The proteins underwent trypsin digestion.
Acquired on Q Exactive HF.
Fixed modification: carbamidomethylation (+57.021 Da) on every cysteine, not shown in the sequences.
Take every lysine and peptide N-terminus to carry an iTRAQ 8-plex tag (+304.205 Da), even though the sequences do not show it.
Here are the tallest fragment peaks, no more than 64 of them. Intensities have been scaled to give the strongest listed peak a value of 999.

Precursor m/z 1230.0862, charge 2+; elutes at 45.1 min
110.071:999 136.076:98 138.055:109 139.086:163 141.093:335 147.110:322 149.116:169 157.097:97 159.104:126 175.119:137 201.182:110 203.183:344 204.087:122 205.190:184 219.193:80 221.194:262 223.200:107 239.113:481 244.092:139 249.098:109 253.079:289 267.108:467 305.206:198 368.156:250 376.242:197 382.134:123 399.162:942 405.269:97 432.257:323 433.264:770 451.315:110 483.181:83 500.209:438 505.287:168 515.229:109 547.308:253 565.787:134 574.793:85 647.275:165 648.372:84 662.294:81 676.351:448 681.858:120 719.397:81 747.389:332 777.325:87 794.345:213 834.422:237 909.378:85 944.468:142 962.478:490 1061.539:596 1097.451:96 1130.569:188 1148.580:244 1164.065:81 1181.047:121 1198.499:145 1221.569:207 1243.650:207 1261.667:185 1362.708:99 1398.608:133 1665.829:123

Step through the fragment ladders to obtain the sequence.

Since the precursor at m/z 1230.0862 has charge 2+, its neutral mass is 2458.158 Da.

The y series is read from the C-terminus and starts from water plus a proton (19.018):
y? 399.162: +380.144 = unidentified residues
y? 500.209: +101.047 = T
y? 647.275: +147.066 = F
y? 794.345: +147.070 = F
y? 909.378: +115.033 = D
y? 1097.451: +188.073 = maybe G + M, or S + T; order not shown
y? 1198.499: +101.048 = T
y? 1398.608: +200.109 = maybe L/I + S, or T + V; order not shown
The gap from the last y ion to the whole peptide (MH+) is 1060.56, which corresponds to unidentified residues

b ladder, read from the N-terminal end, beginning with a proton (1.007):
b1 433.264: +432.257 = Q with the terminal +304.21
b2 547.308: +114.044 = N
b3 676.351: +129.043 = E
b4 747.389: +71.038 = A
b5 834.422: +87.033 = S
b6 962.478: +128.056 = Q
b7 1061.539: +99.061 = V
b8 1148.580: +87.041 = S
b9 1261.667: +113.087 = L/I
b10 1362.708: +101.041 = T
b? 1665.829: +303.121 = maybe M(+15.99) + R; order not shown

Putting the steps together: QNEASQVSLT[188.073 Da]DFFT[380.144 Da]. This is not a full sequence. L stands for leucine or isoleucine, which have the same mass.

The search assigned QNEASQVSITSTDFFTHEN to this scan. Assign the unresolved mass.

188.073 = ST (calculated 188.080)
380.144 = HEN (calculated 380.144)
The peptide's calculated mass is 2458.156 Da.

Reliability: 99%
Labelled peaks: Imm-H 110.071, int(TH) 239.113, y2-18 244.092, int(HE-18) 249.098, int(HE) 267.108, int(THE) 368.156, y3-17 382.134, y3 399.162, a1 405.269, b1 433.264, y4-17 483.181, y4 500.209, b2 547.308, y5 647.275, b3 676.351, a4 719.397, b4 747.389, y6-17 777.325, y6 794.345, b5 834.422, y7 909.378, b6-18 944.468, b6 962.478, b7 1061.539, y9 1097.451, b8-18 1130.569, b8 1148.580, b18^2 1164.065, y10 1198.499, parent-17^2 1221.569, b9-18 1243.650, b9 1261.667, b10 1362.708, y12 1398.608, b13 1665.829